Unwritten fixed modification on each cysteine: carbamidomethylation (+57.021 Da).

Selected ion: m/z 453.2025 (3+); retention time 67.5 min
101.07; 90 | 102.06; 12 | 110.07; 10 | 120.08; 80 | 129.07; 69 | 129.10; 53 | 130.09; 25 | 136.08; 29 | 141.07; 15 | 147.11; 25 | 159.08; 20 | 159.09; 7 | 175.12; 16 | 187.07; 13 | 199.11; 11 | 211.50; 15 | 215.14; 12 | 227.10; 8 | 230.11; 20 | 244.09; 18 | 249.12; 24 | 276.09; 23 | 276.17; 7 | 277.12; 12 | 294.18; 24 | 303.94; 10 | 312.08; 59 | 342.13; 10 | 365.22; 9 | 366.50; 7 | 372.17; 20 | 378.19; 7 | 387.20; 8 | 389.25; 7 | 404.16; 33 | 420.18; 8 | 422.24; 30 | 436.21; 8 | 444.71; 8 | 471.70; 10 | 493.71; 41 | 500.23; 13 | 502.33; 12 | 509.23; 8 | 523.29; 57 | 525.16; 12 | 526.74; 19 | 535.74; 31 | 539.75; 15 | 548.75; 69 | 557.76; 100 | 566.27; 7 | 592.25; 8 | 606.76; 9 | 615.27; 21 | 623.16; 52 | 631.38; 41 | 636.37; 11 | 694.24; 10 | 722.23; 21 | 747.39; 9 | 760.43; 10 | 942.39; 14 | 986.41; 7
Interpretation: GADPEDVITGAFK, carrying a calcium ion in place of two protons (+37.947 Da) at an undetermined site, probability 0.90
Peak labels: a2 at 101.07, Imm-E at 102.06, Imm-F at 120.08, b2 at 129.07, y1-18 at 129.10, y1-17 at 130.09, internal TG-18 at 141.07, y1 at 147.11, internal TG at 159.08, internal AD at 187.07, internal PE-28 at 199.11, internal IT at 215.14, internal PE at 227.10, internal TGA at 230.11, b3 at 244.09, y2 at 294.18, internal DPE at 342.13, y3 at 365.22, y10^3+ at 372.17, y4 at 422.24, y8^2+ at 444.71, y9-18^2+ at 500.23, y9^2+ at 509.23, y5 at 523.29, y10-18^2+ at 548.75, y10^2+ at 557.76, y11-17^2+ at 606.76, y11^2+ at 615.27, b6 at 623.16, y6 at 636.37, a7 at 694.24, b7 at 722.23

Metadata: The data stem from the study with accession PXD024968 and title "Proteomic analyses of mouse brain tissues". The sample was obtained from Mus musculus. For digestion, trypsin was used. The spectra come from Q Exactive HF, and fragmentation was by HCD.